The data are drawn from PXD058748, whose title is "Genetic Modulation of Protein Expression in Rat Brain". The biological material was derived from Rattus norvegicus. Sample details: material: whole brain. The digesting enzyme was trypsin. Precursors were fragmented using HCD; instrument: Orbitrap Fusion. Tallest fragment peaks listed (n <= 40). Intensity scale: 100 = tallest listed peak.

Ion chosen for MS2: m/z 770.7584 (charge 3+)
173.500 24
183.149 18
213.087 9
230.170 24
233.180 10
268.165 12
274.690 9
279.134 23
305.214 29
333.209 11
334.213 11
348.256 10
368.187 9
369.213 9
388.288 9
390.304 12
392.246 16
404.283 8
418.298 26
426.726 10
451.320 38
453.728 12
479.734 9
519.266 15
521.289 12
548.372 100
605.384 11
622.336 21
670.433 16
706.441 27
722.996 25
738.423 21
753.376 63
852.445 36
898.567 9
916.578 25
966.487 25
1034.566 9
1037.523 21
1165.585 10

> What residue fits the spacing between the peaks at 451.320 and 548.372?
The step is 97.052; proline (P) has residue mass 97.053 and matches it.

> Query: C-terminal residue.
Lysine, symbol K.

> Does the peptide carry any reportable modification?
Yes, the peptide carries a TMTpro tag on the N-terminus and a TMTpro tag on K16.

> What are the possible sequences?
[TMTpro]-SETMVNAQQTPLGTPK[TMTpro] - 99%

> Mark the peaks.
[(451.320, "y1"), (548.372, "y2"), (274.690, "y2^2"), (706.441, "y4"), (916.578, "y6"), (392.246, "b1"), (521.289, "b2"), (622.336, "b3"), (753.376, "b4"), (852.445, "b5"), (966.487, "b6"), (1037.523, "b7"), (1165.585, "b8"), (898.567, "y6-18"), (268.165, "PLG internal"), (369.213, "TPLG internal"), (305.214, "cleaved tag")]